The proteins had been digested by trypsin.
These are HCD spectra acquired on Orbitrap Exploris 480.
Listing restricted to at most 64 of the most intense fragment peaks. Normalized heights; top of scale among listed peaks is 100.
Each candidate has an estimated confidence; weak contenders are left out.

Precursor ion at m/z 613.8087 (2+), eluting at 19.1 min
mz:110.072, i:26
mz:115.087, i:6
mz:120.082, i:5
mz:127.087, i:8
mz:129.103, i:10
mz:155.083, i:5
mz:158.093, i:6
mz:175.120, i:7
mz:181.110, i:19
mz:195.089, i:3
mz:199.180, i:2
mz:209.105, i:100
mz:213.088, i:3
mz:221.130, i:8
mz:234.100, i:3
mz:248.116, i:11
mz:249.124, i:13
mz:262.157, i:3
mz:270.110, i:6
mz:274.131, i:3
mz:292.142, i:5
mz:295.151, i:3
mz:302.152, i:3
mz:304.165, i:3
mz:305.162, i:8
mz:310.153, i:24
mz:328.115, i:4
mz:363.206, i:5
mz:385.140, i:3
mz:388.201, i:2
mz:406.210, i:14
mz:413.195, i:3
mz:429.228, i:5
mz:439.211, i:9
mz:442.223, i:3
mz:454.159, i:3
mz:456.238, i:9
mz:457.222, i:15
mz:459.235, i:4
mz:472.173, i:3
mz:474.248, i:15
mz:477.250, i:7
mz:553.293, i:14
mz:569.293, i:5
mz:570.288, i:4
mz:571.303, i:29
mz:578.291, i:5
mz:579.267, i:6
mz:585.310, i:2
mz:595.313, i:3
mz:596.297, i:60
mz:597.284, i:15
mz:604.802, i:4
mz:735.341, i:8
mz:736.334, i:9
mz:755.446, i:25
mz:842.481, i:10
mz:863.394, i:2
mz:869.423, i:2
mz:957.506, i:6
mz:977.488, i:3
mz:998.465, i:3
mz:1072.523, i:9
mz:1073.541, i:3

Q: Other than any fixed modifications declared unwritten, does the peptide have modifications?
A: No, nothing to report.

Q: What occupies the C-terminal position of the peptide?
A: Residue: arginine (R).

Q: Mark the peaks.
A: 127.087 -> a2, 155.083 -> b2, 158.093 -> y1-17, 175.120 -> y1, 270.110 -> b3, 304.165 -> y2, 385.140 -> b4, 454.159 -> b5-18, 472.173 -> b5, 604.802 -> parent-18(2+), 755.446 -> y6, 842.481 -> y7, 957.506 -> y8, 1072.523 -> y9

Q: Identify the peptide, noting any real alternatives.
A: GPDDSPQLLER
Probability: 0.99
Other contenders: none found

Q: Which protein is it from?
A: L-aspartate oxidase (nadB, A0A4P6HL14, Solidesulfovibrio carbinolicus), residues 57 to 67.

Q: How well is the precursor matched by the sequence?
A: The computed m/z is 613.8042; the error is therefore +7.3 ppm.